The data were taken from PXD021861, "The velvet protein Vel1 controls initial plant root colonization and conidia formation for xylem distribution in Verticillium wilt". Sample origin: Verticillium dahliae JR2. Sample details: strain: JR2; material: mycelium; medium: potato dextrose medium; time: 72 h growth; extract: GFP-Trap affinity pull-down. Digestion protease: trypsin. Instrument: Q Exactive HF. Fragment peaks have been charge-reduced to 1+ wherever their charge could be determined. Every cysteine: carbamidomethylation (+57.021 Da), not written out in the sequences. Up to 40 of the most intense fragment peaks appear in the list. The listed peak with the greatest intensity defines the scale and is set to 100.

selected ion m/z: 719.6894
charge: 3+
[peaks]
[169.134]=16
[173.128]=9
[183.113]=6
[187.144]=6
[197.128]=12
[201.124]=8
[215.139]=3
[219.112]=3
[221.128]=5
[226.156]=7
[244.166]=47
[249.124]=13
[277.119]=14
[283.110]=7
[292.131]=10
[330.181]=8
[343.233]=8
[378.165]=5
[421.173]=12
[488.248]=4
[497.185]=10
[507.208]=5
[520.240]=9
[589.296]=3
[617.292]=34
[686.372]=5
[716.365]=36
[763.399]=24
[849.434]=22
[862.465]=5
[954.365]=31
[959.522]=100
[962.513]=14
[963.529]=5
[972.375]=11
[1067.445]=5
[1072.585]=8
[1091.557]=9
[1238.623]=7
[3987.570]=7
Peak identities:
m/z 169.134: internal-PV-28
m/z 187.144: internal-TL-28
m/z 197.128: internal-PV
m/z 215.139: internal-TL
m/z 226.156: y(2)-18
m/z 244.166: y(2)
m/z 283.110: a(2)
m/z 292.131: internal-YQ
m/z 343.233: y(3)
m/z 421.173: internal-YQE
m/z 488.248: internal-PVYQ
m/z 497.185: b(3)
m/z 520.240: internal-VYQE
m/z 617.292: internal-PVYQE
m/z 716.365: internal-PVYQEV
m/z 763.399: y(6)
m/z 862.465: y(7)
m/z 954.365: b(8)-18
m/z 959.522: y(8)
m/z 972.375: b(8)
m/z 1067.445: b(9)-18
Likeliest peptide: M[Oxidation]YWGTSETLLPVYQEVPK
How sure: strong, 90%
Alternative assignments: none
Modifications: oxidation on M1; Cleavages seen: 7 of 17; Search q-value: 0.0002; Protein's organism: Verticillium dahliae; Stretches of unproven order: M1-W3, G4-T8, Y13-E15, P17-K18